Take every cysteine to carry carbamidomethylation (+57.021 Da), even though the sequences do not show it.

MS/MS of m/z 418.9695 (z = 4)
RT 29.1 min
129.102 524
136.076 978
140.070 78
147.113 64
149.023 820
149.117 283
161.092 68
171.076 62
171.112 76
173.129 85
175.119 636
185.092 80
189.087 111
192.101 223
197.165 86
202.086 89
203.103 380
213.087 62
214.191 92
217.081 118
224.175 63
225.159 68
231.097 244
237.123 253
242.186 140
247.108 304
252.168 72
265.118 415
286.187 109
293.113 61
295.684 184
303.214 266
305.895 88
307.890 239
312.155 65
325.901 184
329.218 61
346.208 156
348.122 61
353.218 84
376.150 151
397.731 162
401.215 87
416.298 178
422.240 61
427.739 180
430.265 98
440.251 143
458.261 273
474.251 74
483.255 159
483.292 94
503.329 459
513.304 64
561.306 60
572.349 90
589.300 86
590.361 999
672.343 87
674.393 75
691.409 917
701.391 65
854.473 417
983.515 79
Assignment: KLSEMTEYTSSLKR (prob. 99%)
Calculated mass: 1671.8502 Da
Matched intensity: 70%
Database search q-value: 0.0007
Fragment annotation: 590.361 -> y5, 136.076 -> imm. Y, 691.409 -> y6, 175.119 -> y1, 503.329 -> y4, 854.473 -> y7, 265.118 -> int YT, 203.103 -> int TE-CO, 247.108 -> int YT-H2O, 458.261 -> b4, 303.214 -> y2, 237.123 -> int YT-CO, 231.097 -> int TE, 295.684 -> y5++, 427.739 -> y7++, 416.298 -> y3, 483.255 -> y8-H2O++, 346.208 -> y6++, 440.251 -> b4-H2O, 242.186 -> b2, 217.081 -> int SE, 189.087 -> int TS, 286.187 -> y2-NH3, 430.265 -> a4, 214.191 -> a2, 572.349 -> y5-H2O, 672.343 -> b6-H2O, 589.300 -> b5, 983.515 -> y8, 252.168 -> y4++, 161.092 -> int TS-CO, 225.159 -> b2-NH3, 224.175 -> b2-H2O, 171.076 -> int TS-H2O, 213.087 -> int TE-H2O, 329.218 -> b3, 293.113 -> int EY, 348.122 -> int SEM, 561.306 -> a5

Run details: The digesting enzyme was trypsin. The peptides were measured on Orbitrap Fusion.